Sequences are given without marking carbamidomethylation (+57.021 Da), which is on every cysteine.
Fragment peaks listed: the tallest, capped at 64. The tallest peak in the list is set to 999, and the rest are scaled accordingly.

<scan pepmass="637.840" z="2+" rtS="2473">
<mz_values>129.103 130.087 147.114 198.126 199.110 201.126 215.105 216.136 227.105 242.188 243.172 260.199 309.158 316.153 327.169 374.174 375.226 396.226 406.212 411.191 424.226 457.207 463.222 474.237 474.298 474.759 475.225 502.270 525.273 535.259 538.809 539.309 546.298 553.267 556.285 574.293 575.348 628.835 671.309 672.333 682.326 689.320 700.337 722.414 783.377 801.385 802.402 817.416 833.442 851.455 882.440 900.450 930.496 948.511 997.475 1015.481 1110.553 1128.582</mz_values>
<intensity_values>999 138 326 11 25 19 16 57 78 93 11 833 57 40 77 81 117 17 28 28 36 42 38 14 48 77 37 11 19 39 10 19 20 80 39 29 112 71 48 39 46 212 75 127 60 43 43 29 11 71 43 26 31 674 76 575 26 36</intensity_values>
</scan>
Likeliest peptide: (pyro)-QSKPEFTVDLK
How sure: 99%
Alternatives: none close
Calculated mass: 1273.6554 Da; Intensity explained: 94%; Protein match: Rho GTPase-activating protein 12 (ARHGAP12, Q8IWW6); Organism: Homo sapiens; Precursor neutral mass: 1273.665 Da
Matched peaks: 129.103 [y1-H2O], 260.199 [y2], 948.511 [y8], 1015.481 [b9], 147.114 [y1], 689.320 [PEFTVD internal], 130.087 [y1-NH3], 722.414 [y6], 375.226 [y3], 575.348 [y5], 242.188 [y2-H2O], 374.174 [PEF internal], 553.267 [b5], 227.105 [PE internal], 327.169 [b3], 474.759 [y8^2], 997.475 [b9-H2O], 700.337 [b6], 628.835 [p-H2O^2], 851.455 [y7], 783.377 [b7-H2O], 309.158 [b3-H2O], 216.136 [SK internal], 474.298 [y4], 682.326 [b6-H2O], 801.385 [b7], 882.440 [b8-H2O], 316.153 [TVD internal], 535.259 [b5-H2O], 463.222 [FTVD internal], 475.225 [PEFT internal], 424.226 [b4], 930.496 [y8-H2O], 574.293 [PEFTV internal], 406.212 [b4-H2O], 900.450 [b8], 1110.553 [b10-H2O], 199.110 [PE-CO internal], 201.126 [TV internal], 525.273 [a5], 396.226 [a4], 215.105 [VD internal], 502.270 [KPEF internal], 198.126 [SK-H2O internal], 833.442 [y7-H2O], 243.172 [y2-NH3], 538.809 [y9^2]

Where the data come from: The sample analysed here came from Homo sapiens. Tandem mass spectra were obtained by HCD.